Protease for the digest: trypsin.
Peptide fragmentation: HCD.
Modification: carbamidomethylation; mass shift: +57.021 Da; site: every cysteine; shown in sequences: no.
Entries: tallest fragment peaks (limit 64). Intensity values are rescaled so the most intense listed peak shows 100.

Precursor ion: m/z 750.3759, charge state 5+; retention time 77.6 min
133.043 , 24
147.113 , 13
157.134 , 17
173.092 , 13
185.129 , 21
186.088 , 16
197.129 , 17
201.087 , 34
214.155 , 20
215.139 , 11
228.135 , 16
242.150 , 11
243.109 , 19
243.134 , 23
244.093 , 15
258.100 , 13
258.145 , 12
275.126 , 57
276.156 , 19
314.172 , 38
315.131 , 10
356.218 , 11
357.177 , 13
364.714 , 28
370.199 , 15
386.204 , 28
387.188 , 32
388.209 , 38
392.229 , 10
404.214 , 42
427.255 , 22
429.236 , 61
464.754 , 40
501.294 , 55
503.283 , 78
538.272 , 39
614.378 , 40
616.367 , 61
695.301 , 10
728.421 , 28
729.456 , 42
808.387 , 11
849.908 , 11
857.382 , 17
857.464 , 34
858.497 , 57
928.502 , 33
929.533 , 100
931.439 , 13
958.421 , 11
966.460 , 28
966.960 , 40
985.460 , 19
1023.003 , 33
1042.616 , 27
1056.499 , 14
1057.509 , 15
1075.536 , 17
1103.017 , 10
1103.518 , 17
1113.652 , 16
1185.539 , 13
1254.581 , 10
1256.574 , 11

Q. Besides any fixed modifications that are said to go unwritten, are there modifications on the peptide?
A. Yes. Modification entry: oxidation on M9.

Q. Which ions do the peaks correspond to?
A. {"y1 +K": 147.11, "y2 +E": 276.16, "y3 +Q": 404.21, "y4 +V": 503.28, "y5 +I": 616.37, "y6 +L": 729.46, "y7 +E": 858.50, "y8 +A": 929.53, "y9 +L": 1042.62, "y10 +A": 1113.65, "b2 +HH": 275.13, "b3 +L": 388.21, "b4 +I": 501.29, "b5 +I": 614.38, "b6 +N": 728.42, "b6++": 364.71, "b7 +E": 857.46, "b7++": 429.24, "b8 +A": 928.50, "b8++": 464.75, "b9 +M(ox)": 1075.54, "b9++": 538.27, "b17++": 966.46, "b18++ +L": 1023.00, "b19++ +C": 1103.02, "y2-H2O": 258.15, "y3-H2O": 386.20, "y3-NH3": 387.19, "b3-H2O": 370.20, "int AL-CO": 157.13, "int EA-CO": 173.09, "int AL": 185.13, "int GQ": 186.09, "int EA": 201.09, "int LE-CO": 215.14, "int IN": 228.14, "int GGQ": 243.11, "int LE": 243.13, "int NE": 244.09, "int LAE": 314.17, "int NEA": 315.13, "int ELI": 356.22, "int INE": 357.18, "int LAEL": 427.26, "C(cam) immonium": 133.04, "b17++ 13C": 966.96, "b19++ 13C": 1103.52}

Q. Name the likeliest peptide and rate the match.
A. HHLIINEAM(ox)LEDAGHYALCTSGGQALAELIVQEK
Confidence in the match: very high, 99%
Other candidates: none found

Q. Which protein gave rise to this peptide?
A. Myosin-binding protein C, cardiac-type (MYBPC3, Q14896), residues 510 to 543.

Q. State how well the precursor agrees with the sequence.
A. The calculated value is m/z 750.3752, and the resulting error is +0.9 ppm.

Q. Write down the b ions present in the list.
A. b2, b3, b4, b5, b6, b7, b8, b9, b17, b18 and b19.